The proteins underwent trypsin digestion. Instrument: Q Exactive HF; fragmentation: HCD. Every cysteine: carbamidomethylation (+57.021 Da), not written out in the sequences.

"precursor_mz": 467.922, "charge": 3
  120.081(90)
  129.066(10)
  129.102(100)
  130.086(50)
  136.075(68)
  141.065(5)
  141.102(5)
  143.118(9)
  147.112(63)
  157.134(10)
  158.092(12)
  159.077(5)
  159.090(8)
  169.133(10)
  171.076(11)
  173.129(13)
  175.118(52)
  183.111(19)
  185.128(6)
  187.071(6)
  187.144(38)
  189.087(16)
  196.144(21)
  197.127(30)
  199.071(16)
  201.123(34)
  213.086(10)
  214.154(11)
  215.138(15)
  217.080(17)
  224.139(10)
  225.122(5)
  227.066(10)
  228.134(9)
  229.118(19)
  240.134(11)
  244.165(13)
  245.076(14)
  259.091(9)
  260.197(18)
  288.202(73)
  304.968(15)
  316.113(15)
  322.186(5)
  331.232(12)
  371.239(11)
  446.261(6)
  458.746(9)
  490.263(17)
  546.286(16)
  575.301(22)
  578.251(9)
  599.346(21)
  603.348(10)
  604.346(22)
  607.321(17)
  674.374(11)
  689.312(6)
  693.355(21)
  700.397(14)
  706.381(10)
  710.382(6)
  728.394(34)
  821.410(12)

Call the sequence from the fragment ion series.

Taking the precursor at m/z 467.922 with its charge of 3+, we get a neutral mass of 1400.744 Da.

y ions, from the C-terminus, starting at water plus a proton (19.018):
y1 147.112: +128.094 = K
y2 260.197: +113.085 = L/I
y3 331.232: +71.035 = A
y4 446.261: +115.029 = D
y5 575.301: +129.040 = E
y6 674.374: +99.073 = V
Between the last y ion and the whole peptide (MH+): 727.38 = a stretch that the mass alone does not identify

From the N-terminus, the b series, with one proton (1.007) as its origin:
b2 215.138: +214.131 = a gap that may be L/I + T (this step gives no order)
b3 371.239: +156.101 = R
b5 599.346: +228.107 = a gap that may be D + L/I, or E + V, or M + P (this step gives no order)
b6 728.394: +129.048 = E

Putting the steps together: [214.131 Da]R[228.107 Da]EVEDALK. This is not a full sequence. Any L could be I.

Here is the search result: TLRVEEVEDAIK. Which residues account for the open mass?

TL weighs 214.132, for the gap of 214.131.
VE weighs 228.111, for the gap of 228.107.
The whole peptide comes to 1400.751 Da, against 1400.744 measured.

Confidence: very high
Fragment matches: 147.112: y1+ | 260.197: y2+ | 331.232: y3+ | 446.261: y4+ | 575.301: y5+ | 674.374: y6+ | 215.138: b2+ | 371.239: b3+ | 599.346: b5+ | 728.394: b6+ | 129.102: y1-H2O+ | 130.086: y1-NH3+ | 197.127: b2-H2O+ | 710.382: b6-H2O+ | 187.144: a2+ | 700.397: a6+ | 316.113: EDA internal